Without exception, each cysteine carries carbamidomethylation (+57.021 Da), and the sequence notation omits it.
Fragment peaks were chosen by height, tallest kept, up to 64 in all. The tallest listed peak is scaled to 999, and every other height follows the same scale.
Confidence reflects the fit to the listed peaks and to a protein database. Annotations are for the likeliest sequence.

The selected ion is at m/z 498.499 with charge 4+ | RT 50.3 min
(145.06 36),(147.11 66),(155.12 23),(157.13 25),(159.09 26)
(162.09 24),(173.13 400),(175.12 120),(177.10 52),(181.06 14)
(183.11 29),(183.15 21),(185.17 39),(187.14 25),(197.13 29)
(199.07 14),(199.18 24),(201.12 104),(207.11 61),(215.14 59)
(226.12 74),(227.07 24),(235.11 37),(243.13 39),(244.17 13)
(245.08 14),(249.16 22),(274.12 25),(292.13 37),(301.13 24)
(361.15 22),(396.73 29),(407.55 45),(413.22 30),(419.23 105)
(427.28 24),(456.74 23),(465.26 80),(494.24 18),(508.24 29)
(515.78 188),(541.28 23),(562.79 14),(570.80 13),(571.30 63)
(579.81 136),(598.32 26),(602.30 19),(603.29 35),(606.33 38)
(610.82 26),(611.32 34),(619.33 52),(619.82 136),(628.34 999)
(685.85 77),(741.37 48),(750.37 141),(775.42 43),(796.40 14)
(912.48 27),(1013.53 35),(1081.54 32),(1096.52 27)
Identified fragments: 628.34 y10^2+ | 173.13 internal SL-CO | 515.78 y8^2+ | 750.37 y12^2+ | 579.81 y9^2+ | 619.82 y10-NH3^2+ | 175.12 y1 | 419.23 y10^3+ | 201.12 internal SL | 465.26 y7^2+ | 685.85 y11^2+ | 226.12 internal PQ | 571.30 y9-NH3^2+ | 207.11 internal FS-CO | 215.14 internal LE-CO | 619.33 y10-H2O^2+ | 741.37 y12-H2O^2+ | 775.42 y6-NH3 | 243.13 internal LE | 292.13 b3 | 235.11 internal FS | 145.06 b2 | 1013.53 y8-NH3 | 396.73 y6^2+ | 183.11 internal SL-H2O | 912.48 y7-NH3 | 274.12 b3-H2O | 227.07 internal ED-H2O | 456.74 y7-NH3^2+ | 361.15 b4-H2O | 494.24 precursor-NH3^4+ | 245.08 internal ED | 570.80 y9-H2O^2+
Suggested sequence: SGFSLEDPQTHANRIYR (confidence 0.99)
PTMs: none
Monoisotopic mass: 1989.9657 Da
Bonds covered: 10 of 16
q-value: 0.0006
Termini: one end was not made by the enzyme

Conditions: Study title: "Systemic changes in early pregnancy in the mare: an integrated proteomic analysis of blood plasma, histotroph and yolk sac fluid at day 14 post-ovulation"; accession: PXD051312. Species sampled: Equus caballus. enzyme=trypsin. Fragmentation: HCD.